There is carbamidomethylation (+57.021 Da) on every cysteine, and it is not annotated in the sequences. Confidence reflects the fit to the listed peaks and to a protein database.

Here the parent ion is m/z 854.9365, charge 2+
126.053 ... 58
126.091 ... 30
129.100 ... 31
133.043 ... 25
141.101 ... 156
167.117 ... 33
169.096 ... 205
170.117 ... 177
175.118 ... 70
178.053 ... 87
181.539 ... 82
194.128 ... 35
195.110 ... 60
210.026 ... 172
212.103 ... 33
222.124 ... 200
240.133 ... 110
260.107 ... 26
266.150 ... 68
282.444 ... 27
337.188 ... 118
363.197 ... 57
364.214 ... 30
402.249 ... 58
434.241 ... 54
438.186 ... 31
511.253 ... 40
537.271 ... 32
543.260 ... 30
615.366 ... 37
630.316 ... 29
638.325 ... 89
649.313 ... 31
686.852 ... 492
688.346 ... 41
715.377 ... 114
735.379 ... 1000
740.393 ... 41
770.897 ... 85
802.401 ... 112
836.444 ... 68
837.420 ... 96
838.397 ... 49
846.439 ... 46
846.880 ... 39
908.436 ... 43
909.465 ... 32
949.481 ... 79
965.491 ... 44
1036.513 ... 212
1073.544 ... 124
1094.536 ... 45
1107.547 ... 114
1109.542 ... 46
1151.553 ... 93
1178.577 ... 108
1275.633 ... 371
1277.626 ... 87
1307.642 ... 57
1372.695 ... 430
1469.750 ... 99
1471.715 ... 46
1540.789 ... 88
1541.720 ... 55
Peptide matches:
* APAPPPAASFSPSEVQR (confident, 99%)
Calculated monoisotopic mass: 1707.8580 Da
Precursor error: +0.2 ppm
Intensity explained: 70%
Bonds covered: 12 of 16
Source protein: Fatty acid 2-hydroxylase (FA2H, Q7L5A8)
Precursor neutral mass: 1707.858 Da
Residues whose order the peaks leave open: A1-P2, P6-A7, P12-S13, V15-Q16
Matched peaks: 175.118 is y1+; 402.249 is y3+; 715.377 is y6+; 802.401 is y7+; 949.481 is y8+; 1036.513 is y9+; 1107.547 is y10+; 1275.633 is y12+; 638.325 is y12++; 1372.695 is y13+; 686.852 is y13++; 1469.750 is y14+; 735.379 is y14++; 1540.789 is y15+; 770.897 is y15++; 169.096 is b2+; 240.133 is b3+; 337.188 is b4+; 434.241 is b5+; 1178.577 is b13+; 1307.642 is b14+; 222.124 is b3-H2O+; 1073.544 is b12-H2O+; 141.101 is a2+; 846.439 is precursor-NH3++; 266.150 is int. PAP

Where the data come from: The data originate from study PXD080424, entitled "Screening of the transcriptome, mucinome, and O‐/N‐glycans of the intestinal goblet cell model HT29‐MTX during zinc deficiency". The analysed material came from Homo sapiens. The peptides come from proteins digested with trypsin. Fragmentation: HCD; instrument: Orbitrap Eclipse.